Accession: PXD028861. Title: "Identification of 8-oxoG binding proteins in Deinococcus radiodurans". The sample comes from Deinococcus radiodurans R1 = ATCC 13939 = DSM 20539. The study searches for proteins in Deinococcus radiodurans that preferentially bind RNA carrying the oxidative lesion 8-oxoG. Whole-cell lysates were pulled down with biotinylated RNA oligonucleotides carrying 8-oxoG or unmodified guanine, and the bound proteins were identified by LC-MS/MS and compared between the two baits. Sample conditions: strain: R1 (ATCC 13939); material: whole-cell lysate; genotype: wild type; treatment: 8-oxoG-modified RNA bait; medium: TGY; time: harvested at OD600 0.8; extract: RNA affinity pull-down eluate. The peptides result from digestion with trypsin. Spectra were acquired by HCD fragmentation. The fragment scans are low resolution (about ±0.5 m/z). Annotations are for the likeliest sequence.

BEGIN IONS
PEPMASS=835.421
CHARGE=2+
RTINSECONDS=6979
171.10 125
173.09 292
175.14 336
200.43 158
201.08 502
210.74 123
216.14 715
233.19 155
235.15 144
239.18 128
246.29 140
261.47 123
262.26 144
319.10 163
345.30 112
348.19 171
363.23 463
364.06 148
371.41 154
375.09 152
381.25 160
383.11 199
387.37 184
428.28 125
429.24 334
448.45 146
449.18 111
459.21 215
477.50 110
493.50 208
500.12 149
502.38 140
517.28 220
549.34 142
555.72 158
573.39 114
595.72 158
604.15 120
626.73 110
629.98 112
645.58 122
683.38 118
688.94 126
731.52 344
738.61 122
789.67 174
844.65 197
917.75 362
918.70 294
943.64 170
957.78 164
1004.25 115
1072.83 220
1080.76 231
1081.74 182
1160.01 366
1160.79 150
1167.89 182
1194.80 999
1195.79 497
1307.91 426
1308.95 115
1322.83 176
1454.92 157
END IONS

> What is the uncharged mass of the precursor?
Take the m/z, subtract 1.00728, multiply what remains by 2, and you get 1668.827 Da.

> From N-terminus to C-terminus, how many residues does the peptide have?
It contains 14 residues.

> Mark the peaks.
m/z 175.14: y1
m/z 216.14: b2
m/z 345.30: b3-18
m/z 363.23: b3
m/z 364.06: b3+i
m/z 371.41: y3-18
m/z 448.45: a4
m/z 502.38: y4
m/z 573.39: b5-17
m/z 917.75: y8
m/z 1080.76: y9
m/z 1081.74: y9+i
m/z 1194.80: y10
m/z 1195.79: y10+i
m/z 1307.91: y11
m/z 1308.95: y11+i
m/z 1454.92: y12

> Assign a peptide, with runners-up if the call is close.
TNFINYAMNVIVDR
Conf.: confident

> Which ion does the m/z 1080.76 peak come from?
The signal at m/z 1080.76 is annotated y9: the last 9 residues (YAMNVIVDR), charge 1+.

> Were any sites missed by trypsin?
None present.